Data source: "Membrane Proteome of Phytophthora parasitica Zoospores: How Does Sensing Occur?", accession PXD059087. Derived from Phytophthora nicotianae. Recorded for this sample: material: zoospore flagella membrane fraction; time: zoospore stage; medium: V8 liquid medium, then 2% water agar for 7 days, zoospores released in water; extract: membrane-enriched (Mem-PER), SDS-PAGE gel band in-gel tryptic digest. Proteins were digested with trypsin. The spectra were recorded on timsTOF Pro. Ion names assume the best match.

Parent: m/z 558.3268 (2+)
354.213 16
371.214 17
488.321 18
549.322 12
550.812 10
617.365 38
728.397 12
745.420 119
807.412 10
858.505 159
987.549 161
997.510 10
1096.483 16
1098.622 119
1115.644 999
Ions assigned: 1115.644 -> precursor, 987.549 -> y8, 858.505 -> y7, 745.420 -> y6, 617.365 -> y5, 488.321 -> y4, 371.214 -> b6^2+, 728.397 -> y6-NH3, 549.322 -> precursor-H2O^2+
First choice: KELQEIISR
Probability: 99%
Mods: none; Calculated mass: 1114.6346 Da; Precursor error: +4.0 ppm; Intensity explained: 89%; Bond coverage: 6 of 8; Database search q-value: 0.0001; Observed mass: 1114.639 Da